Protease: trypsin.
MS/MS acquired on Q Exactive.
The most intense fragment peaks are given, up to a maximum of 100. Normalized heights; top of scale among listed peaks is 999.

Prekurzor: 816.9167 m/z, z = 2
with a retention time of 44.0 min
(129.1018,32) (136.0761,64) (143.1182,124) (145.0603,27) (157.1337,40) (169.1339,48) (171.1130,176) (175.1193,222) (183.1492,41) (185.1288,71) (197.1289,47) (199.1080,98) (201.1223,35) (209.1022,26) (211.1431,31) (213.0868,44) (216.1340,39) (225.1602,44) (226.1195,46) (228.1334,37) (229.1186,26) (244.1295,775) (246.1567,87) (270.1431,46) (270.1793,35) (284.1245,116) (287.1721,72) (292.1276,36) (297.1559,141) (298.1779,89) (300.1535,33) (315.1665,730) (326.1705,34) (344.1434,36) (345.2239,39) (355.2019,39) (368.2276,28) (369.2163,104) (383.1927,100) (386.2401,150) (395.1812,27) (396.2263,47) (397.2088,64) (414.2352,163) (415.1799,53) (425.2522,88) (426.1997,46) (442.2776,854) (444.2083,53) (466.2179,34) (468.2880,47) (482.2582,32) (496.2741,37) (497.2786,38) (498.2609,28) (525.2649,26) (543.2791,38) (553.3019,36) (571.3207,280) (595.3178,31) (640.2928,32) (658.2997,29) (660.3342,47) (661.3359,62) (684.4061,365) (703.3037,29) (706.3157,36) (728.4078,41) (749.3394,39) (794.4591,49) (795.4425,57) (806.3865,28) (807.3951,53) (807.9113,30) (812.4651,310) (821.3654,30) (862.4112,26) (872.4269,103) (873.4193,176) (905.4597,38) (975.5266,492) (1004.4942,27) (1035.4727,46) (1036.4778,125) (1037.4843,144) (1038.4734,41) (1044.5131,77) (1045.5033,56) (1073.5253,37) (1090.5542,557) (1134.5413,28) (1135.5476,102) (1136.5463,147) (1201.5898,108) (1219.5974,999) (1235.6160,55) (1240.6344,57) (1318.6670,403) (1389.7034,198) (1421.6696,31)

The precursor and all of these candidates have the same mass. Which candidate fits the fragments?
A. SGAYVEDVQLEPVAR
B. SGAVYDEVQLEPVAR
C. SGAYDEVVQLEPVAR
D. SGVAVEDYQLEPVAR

D, peptide SGVAVEDYQLEPVAR.

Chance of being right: 0.99
Fragment ions: 1219.5974 = y10, 442.2776 = y4, 244.1295 = b3, 315.1665 = b4, 1090.5542 = y9, 975.5266 = y8, 1318.6670 = y11, 684.4061 = y6, 812.4651 = y7, 571.3207 = y5, 175.1193 = y1, 1389.7034 = y12, 171.1130 = internal VA, 414.2352 = b5, 386.2401 = a5, 297.1559 = b4-H2O, 143.1182 = internal VA-CO, 1201.5898 = y10-H2O, 425.2522 = y4-NH3, 246.1567 = y2, 287.1721 = a4, 136.0761 = immonium Y, 795.4425 = y7-NH3, 415.1799 = internal AVED, 794.4591 = y7-H2O, 169.1339 = internal PV-CO, 197.1289 = internal PV, 396.2263 = b5-H2O, 226.1195 = b3-H2O, 345.2239 = y3, 216.1340 = a3, 543.2791 = b6, 228.1334 = internal GVA, 1073.5253 = y9-NH3, 292.1276 = internal YQ, 344.1434 = internal VED, 201.1223 = internal VE-CO, 270.1793 = internal VAV, 300.1535 = internal AVE, 640.2928 = b7-H2O, 821.3654 = b8, 807.9113 = parent-H2O^2+, 658.2997 = b7, 145.0603 = b2, 525.2649 = b6-H2O, 229.1186 = internal VE
Probably co-isolated: LPDAVVYPDGEEAVR, charge 2, m/z 815.41; its peaks: 211.1431 = b2, 326.1705 = b3, 397.2088 = b4, 496.2741 = b5, 660.3342 = y6, 1035.4727 = y9, 1134.5413 = y10